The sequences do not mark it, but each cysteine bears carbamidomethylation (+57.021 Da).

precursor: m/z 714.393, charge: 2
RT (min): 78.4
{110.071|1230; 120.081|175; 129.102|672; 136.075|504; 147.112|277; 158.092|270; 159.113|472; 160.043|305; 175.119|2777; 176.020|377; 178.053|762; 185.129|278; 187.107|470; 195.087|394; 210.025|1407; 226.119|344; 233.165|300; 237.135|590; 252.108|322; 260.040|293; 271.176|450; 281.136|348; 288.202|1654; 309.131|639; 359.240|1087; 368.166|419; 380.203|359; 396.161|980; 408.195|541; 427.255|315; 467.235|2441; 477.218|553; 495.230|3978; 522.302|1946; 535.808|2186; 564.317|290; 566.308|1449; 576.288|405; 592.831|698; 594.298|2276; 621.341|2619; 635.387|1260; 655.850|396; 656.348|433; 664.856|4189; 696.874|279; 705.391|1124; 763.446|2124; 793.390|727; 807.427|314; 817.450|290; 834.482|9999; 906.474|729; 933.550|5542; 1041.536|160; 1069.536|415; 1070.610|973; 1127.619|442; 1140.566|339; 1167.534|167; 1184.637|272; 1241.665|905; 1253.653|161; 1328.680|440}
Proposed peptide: VSGGGHVAQIYAIR
Estimated probability: 0.99
Other candidates: n/a
Intensity explained: 85%; Bond coverage: 13 of 13; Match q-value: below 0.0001; Taxon: Drosophila melanogaster
Annotation:
110.071: imm. H
136.075: imm. Y
158.092: y(1)-NH3
159.113: a(2)
175.119: y(1)
185.129: AI internal
187.107: b(2)
195.087: GH internal
226.119: b(3)-H2O
237.135: HV internal
252.108: GGH internal
271.176: y(2)-NH3
288.202: y(2)
309.131: GGGH internal
359.240: y(3)
467.235: a(6)
477.218: b(6)-H2O
495.230: b(6)
522.302: y(4)
535.808: y(9)^2
564.317: y(10)^2
576.288: b(7)-H2O
592.831: y(11)^2
594.298: b(7)
621.341: y(12)^2
635.387: y(5)
655.850: y(13)-H2O^2
656.348: y(13)-NH3^2
664.856: y(13)^2
705.391: prec-H2O^2
763.446: y(6)
793.390: b(9)
817.450: y(7)-NH3
834.482: y(7)
906.474: b(10)
933.550: y(8)
1069.536: b(11)
1070.610: y(9)
1127.619: y(10)
1140.566: b(12)
1241.665: y(12)
1253.653: b(13)

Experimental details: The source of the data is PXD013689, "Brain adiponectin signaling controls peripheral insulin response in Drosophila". Sample organism: Drosophila melanogaster. The sample: material: whole larvae lysate; extract: anti-Myc immunoprecipitation. The protease here was trypsin. Acquisition was done on Q Exactive.